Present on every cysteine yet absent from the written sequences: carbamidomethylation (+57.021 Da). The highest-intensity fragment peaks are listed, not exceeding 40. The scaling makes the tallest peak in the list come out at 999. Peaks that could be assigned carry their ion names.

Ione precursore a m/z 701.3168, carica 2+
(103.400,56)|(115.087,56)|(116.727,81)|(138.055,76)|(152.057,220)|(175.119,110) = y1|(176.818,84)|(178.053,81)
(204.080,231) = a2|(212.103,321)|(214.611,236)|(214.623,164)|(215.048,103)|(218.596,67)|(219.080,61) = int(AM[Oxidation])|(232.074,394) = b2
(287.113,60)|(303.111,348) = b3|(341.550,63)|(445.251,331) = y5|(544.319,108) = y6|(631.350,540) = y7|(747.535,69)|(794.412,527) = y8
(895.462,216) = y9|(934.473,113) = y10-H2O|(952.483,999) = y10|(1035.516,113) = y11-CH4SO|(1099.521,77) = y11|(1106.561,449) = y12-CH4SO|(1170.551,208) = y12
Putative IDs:
1) ACAM[Oxidation]GTYSVGGGVR (0.99)
Modified residues: oxidation on M4; Chemical formula: C56H92N18O20S2; Theoretical neutral mass: 1400.6177 Da; Error: +1.0 ppm; Backbone bonds with an ion: 9 of 13; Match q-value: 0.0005; Protein's organism: Stylophora pistillata; Precursor neutral mass: 1400.619 Da; Order not fixed by the main ion series: A1-C2, G10-V13

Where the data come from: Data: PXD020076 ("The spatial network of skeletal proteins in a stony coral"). Sample from Stylophora pistillata. Protease used: trypsin. The mass spectrometer used for acquisition was Q Exactive HF.